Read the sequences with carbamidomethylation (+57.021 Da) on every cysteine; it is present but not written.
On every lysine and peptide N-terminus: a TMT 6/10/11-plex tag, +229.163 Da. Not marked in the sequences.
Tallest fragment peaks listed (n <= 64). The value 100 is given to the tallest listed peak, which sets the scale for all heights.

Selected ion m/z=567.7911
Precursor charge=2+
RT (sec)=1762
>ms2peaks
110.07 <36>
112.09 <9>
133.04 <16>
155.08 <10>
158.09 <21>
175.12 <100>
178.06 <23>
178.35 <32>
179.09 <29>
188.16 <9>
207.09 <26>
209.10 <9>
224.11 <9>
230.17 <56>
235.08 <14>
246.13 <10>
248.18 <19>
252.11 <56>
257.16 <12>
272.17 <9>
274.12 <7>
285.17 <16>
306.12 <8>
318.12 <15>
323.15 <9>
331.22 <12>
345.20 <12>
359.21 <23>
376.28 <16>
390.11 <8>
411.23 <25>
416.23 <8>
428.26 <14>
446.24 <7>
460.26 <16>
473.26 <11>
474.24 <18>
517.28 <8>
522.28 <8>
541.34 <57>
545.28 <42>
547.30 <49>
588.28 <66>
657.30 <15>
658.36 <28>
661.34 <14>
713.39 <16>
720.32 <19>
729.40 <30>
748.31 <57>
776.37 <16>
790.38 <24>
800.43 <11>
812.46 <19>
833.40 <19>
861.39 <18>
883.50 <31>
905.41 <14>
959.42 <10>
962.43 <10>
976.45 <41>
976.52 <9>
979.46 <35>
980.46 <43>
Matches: {"DEAIAACR": "95%"}
Mods: only the fixed ones | Elemental formula: C43[13C]4H80N13[15N]O16S | Calculated monoisotopic mass: 1133.5702 Da | Matched intensity: 29% | Cleavages seen: 7 of 7 | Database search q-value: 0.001 | Neutral mass: 1133.568 Da | Residues the ladder does not order: none
Assignments: 112.09 is immonium R-NH3 | 133.04 is immonium C(cam) | 158.09 is y1-NH3 | 175.12 is y1 | 230.17 is whole tag | 318.12 is y2-NH3 | 345.20 is b1 | 446.24 is a2 | 474.24 is b2 | 517.28 is a3 | 545.28 is b3 | 658.36 is b4 | 661.34 is y6 | 729.40 is b5 | 790.38 is y7 | 800.43 is b6

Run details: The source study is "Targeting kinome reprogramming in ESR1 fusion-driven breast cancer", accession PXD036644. The study covers Homo sapiens and Mus musculus. Sample details: material: patient-derived xenograft tumor; clinical group: ER-positive breast cancer; fraction: 05. The digestion used trypsin. Acquisition details: instrument LTQ Orbitrap, fragmentation HCD.